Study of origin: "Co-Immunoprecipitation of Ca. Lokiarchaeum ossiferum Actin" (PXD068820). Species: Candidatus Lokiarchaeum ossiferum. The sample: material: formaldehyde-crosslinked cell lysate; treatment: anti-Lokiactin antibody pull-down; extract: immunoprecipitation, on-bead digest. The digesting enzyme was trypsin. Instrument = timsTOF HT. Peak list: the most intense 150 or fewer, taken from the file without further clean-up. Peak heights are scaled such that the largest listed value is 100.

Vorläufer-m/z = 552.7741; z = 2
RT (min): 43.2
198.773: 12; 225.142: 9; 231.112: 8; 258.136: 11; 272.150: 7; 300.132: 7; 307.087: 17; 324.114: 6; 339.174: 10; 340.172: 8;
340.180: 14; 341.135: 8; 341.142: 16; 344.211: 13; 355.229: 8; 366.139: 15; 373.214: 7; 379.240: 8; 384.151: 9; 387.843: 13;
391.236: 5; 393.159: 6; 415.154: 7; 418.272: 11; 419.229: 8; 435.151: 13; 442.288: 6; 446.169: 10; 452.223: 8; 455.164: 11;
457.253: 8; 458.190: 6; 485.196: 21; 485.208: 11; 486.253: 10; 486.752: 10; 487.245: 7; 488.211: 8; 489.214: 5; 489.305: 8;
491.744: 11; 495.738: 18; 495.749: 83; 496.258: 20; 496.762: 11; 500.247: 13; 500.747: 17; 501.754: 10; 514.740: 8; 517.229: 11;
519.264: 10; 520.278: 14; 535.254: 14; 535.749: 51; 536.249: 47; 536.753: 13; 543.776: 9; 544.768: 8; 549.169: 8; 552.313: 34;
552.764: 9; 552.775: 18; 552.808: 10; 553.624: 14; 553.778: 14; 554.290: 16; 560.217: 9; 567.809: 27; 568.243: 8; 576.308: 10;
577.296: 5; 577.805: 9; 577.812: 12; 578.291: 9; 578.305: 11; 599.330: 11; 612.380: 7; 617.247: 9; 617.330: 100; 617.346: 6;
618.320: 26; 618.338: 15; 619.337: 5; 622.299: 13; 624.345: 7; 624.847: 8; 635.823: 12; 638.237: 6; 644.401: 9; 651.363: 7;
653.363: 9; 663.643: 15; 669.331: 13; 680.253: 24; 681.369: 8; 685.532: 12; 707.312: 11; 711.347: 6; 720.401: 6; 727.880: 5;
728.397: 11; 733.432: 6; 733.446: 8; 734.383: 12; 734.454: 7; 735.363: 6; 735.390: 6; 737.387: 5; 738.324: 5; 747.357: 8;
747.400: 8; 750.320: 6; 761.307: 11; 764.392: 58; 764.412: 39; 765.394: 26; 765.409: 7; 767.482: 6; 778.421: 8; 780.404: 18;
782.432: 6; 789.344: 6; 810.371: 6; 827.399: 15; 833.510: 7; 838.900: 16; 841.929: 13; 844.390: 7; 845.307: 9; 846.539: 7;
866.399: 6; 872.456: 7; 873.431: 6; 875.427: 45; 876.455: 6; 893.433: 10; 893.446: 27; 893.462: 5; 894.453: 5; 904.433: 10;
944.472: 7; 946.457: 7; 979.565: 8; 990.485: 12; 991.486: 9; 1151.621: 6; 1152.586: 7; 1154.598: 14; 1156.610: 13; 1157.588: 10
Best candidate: NPEFPELMK - near certain, 99%
Precursor error: +1.4 ppm | Intensity explained: 27% | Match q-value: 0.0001 | Species: Candidatus Lokiarchaeum
Identified fragments: 391.236 = y3 | 520.278 = y4 | 617.330 = y5 | 764.392 = y6 | 893.446 = y7 | 990.485 = y8 | 495.749 = y8^2+ | 341.142 = b3 | 488.211 = b4 | 827.399 = b7 | 599.330 = y5-H2O | 747.357 = y6-NH3 | 875.427 = y7-H2O | 486.752 = y8-H2O^2+ | 487.245 = y8-NH3^2+ | 324.114 = b3-NH3 | 568.243 = b5-NH3 | 810.371 = b7-NH3 | 543.776 = parent-H2O^2+ | 618.338 = y5 isotope | 619.337 = y5 2nd isotope | 765.394 = y6 isotope | 894.453 = y7 isotope | 991.486 = y8 isotope